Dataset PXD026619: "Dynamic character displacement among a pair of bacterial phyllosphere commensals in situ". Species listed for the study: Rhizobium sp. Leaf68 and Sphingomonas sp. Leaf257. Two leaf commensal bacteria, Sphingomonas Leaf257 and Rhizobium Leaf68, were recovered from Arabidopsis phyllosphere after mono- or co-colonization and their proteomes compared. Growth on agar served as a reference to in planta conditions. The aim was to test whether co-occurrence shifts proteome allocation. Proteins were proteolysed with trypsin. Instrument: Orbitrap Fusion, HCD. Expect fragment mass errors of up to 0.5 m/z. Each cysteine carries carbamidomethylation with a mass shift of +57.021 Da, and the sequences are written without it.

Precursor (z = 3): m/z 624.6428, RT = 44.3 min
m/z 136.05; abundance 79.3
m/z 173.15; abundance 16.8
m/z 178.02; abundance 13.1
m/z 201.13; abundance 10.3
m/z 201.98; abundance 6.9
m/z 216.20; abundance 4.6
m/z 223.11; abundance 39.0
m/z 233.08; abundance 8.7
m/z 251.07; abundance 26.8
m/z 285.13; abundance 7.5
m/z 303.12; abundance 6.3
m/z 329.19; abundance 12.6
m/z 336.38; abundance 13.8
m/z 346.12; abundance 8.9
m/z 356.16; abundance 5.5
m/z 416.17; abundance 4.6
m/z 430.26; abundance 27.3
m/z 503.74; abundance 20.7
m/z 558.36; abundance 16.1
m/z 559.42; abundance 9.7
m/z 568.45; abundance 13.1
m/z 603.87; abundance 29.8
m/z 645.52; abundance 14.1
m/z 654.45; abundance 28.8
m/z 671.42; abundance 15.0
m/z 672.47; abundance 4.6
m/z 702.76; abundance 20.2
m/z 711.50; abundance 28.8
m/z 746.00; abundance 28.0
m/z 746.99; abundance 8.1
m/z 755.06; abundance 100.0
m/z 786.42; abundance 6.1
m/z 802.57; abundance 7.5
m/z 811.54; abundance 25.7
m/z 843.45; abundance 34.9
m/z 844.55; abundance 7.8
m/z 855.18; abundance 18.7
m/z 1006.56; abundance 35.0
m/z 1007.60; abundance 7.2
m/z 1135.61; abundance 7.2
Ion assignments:
y3 +GPR 329.19
y4 +T 430.26
y5 +K 558.36
y6 +I 671.42
y7 +D 786.42
y8 +G 843.45
y9 +Y 1006.56
y10 +E 1135.61
y10^2+ 568.45
y11^2+ +A 603.87
y12^2+ +T 654.45
y13^2+ +N 711.50
y14^2+ +S 755.06
y15^2+ +I 811.54
y16^2+ +S 855.18
b2 +YS 251.07
y12-18^2+ 645.52
y14-18^2+ 746.00
y15-18^2+ 802.57
b2-18 233.08
b3-18 346.12
a2 223.11
y6^2+ or y9^3+ 336.38
y9^2+ or y14^3+ 503.74
Imm-Y 136.05
y6 iso1 672.47
y8 iso1 844.55
y9 iso1 1007.60
Rank 1: YSISNTAEYGDIKTGPR
Estimated confidence: 99%
Formula: C81H126N22O29; Calculated mass: 1870.9061 Da; Precursor mass error: +0.2 ppm; Explained intensity: 85%; Backbone bonds with an ion: 14 of 16; Measured neutral mass: 1870.907 Da